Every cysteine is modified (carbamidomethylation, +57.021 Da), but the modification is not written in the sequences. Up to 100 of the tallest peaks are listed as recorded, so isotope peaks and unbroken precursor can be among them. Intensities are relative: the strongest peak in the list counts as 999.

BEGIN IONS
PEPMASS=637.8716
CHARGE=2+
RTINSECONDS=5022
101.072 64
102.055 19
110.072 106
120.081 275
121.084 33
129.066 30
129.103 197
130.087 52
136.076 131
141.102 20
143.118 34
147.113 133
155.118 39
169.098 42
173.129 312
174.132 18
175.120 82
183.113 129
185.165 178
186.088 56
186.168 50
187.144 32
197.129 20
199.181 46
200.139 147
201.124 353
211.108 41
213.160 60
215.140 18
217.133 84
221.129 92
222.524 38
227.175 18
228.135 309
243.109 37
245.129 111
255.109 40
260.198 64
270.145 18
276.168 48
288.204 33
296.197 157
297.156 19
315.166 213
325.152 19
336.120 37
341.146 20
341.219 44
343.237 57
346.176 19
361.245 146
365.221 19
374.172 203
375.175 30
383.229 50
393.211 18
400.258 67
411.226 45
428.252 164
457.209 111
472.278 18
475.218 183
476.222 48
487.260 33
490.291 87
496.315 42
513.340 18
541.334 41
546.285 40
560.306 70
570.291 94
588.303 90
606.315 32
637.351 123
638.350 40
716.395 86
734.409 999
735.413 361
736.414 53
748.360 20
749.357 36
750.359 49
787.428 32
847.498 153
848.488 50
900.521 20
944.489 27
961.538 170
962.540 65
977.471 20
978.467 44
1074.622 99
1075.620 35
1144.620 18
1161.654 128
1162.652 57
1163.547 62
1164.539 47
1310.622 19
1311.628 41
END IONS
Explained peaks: Imm-E = 102.055, Imm-F = 120.081, Imm-F isotope = 121.084, y1-H2O = 129.103, y1-NH3 = 130.087, y1 = 147.113, a2 = 173.129, a2 isotope = 174.132, b2-H2O = 183.113, int TL-CO = 187.144, int TL-H2O = 197.129, int LN-CO = 200.139, b2 = 201.124, int TL = 215.140, int PF-CO = 217.133, int LN = 228.135, int PF = 245.129, y2 = 260.198, b3-H2O = 296.197, int SLN-H2O = 297.156, int SLN = 315.166, int LNI = 341.219, y3-H2O = 343.237, y3 = 361.245, int PFE = 374.172, int PFE isotope = 375.175, a4 = 400.258, b4-NH3 = 411.226, b4 = 428.252, y4-H2O = 472.278, int PFET = 475.218, int PFET isotope = 476.222, int IPFE = 487.260, y4 = 490.291, a5 = 513.340, b5 = 541.334, int PFETL = 588.303, y6-H2O = 716.395, y6 = 734.409, y6 isotope = 735.413, y6 2nd isotope = 736.414, y7 = 847.498, y8 = 961.538, y8 isotope = 962.540, y9 = 1074.622, y9 isotope = 1075.620, y10-NH3 = 1144.620, y10 = 1161.654, y10 isotope = 1162.652
Ranking:
#1 ISLNIPFETLK (99%)
Modifications: none
Elemental formula: C60H99N13O17
Calculated mass: 1273.7282 Da
Precursor error: +0.4 ppm
Matched intensity: 71%
Organism: Homo sapiens

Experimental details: Taxon: Homo sapiens. Conditions of this sample: material: liver tissue; method: LC-MS/MS, Q Exactive HF. Ion dissociation was performed by HCD.